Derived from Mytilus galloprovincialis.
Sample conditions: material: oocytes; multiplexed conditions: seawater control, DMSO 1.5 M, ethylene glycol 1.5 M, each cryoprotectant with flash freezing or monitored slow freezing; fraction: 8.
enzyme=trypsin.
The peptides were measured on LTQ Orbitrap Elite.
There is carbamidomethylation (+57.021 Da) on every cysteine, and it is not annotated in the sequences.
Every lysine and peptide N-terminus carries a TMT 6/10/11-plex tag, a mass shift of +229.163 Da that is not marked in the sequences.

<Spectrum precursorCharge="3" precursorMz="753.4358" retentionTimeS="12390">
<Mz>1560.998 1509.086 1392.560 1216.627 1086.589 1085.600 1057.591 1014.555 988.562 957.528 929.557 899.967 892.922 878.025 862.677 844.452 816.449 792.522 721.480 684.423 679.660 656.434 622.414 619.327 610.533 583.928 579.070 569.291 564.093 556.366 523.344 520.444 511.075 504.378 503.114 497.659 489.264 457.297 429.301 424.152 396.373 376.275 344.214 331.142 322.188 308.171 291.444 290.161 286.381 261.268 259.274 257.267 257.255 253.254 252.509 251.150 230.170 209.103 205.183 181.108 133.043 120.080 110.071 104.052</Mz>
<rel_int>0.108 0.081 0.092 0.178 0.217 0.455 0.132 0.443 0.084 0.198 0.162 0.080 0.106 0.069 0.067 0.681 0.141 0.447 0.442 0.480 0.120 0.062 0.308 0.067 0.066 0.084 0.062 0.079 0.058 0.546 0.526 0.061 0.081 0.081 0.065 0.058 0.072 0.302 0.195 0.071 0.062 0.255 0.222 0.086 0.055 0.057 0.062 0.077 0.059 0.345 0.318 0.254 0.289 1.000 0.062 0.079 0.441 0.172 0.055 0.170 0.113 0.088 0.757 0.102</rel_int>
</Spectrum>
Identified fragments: {"376.275": "y(1) +K", "523.344": "y(2) +F", "622.414": "y(3) +V", "721.480": "y(4) +V", "792.522": "y(5) +A", "344.214": "b(1) +N", "457.297": "b(2) +I", "556.366": "b(3) +V", "684.423": "b(4) +Q", "844.452": "b(5) +C", "957.528": "b(6) +L", "1014.555": "b(7) +G", "1085.600": "b(8) +A", "1216.627": "b(9) +M", "429.301": "a(2)", "181.108": "int(HA-CO)", "209.103": "int(HA)", "251.150": "int(LH)", "308.171": "int(HAV)", "322.188": "int(LHA)", "331.142": "int(CLG)", "104.052": "imm. M", "110.071": "imm. H", "120.080": "imm. F", "133.043": "imm. C(cam)", "230.170": "cleaved tag"}
Peptide call: NIVQCLGAMLHAVVFK - near certain
Chemical formula: C97[13C]8H174N24[15N]2O24S2
Calculated monoisotopic mass: 2257.2845 Da
Bonds covered: 14 of 15
Protein match: 26S proteasome non-ATPase regulatory subunit 14 (MGAL_10B027630, A0A8B6D262)
Position in protein: 311-326
Species: Mytilus galloprovincialis
Observed mass: 2257.286 Da
Order not shown by the fragments: L10-H11